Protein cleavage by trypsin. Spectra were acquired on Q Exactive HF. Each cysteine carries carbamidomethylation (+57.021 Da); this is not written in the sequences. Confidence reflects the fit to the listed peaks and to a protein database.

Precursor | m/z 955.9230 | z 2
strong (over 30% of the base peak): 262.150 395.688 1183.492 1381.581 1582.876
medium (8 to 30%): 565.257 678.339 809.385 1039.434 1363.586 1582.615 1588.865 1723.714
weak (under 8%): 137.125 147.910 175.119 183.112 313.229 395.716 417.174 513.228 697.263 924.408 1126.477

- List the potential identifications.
  - ISSGANPTGSDDMISTDSR: near certain, 99%

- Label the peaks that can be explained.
  175.119 [y1] | 262.150 [y2] | 565.257 [y5] | 678.339 [y6] | 809.385 [y7] | 924.408 [y8] | 1039.434 [y9] | 1126.477 [y10] | 1183.492 [y11] | 1381.581 [y13] | 1363.586 [y13-18] | 183.112 [b2-18] | 513.228 [b6-17]

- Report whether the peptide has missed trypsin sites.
  None were missed.

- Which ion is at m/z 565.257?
  The signal at m/z 565.257 corresponds to y5, namely the last 5 residues (STDSR), charge 1+.

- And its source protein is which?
  Family C78 non-peptidase homologue (C78 family) (A0A3Q0KJ41), residues 189 to 207; the same sequence is also encoded elsewhere (other genes: 1).